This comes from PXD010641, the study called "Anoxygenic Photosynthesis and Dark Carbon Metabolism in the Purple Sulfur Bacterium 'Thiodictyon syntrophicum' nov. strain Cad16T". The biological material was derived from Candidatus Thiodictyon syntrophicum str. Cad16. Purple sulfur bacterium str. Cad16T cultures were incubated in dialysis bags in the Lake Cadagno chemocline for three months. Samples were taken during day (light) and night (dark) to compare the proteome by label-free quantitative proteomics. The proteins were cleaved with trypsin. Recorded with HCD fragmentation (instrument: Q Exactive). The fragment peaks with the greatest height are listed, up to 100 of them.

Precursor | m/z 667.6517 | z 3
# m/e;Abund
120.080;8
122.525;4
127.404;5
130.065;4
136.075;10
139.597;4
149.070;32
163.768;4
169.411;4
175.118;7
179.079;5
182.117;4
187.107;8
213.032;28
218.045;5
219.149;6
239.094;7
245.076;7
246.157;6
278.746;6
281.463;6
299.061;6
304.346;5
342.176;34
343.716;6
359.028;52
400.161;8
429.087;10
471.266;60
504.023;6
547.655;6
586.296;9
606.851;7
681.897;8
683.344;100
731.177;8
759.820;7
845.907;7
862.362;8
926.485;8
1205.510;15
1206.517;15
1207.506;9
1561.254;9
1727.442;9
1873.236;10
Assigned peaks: 175.118 y1 +R, 246.157 y2 +A, 471.266 y5 +GPA, 586.296 y6 +D, 683.344 y7 +P, 342.176 y7^2, 400.161 b3 +FHD, 862.362 b7, 1205.510 b10 +VDE, 245.076 internal DE, 120.080 F immonium, 136.075 Y immonium, 1206.517 b10 M+1
Proposed sequence: FHDYLGEVDELPDGPAAR [fairly confident, 90%]
Molecular formula: C89H129N23O30
Calculated mass: 1999.9276 Da
Mass error: +2.8 ppm
Cleavages seen: 8 of 17
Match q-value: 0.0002
From protein: Nitrogenase-stabilizing/protective protein NifW (nifW, A0A2K8U6Z1)
Location: 43-60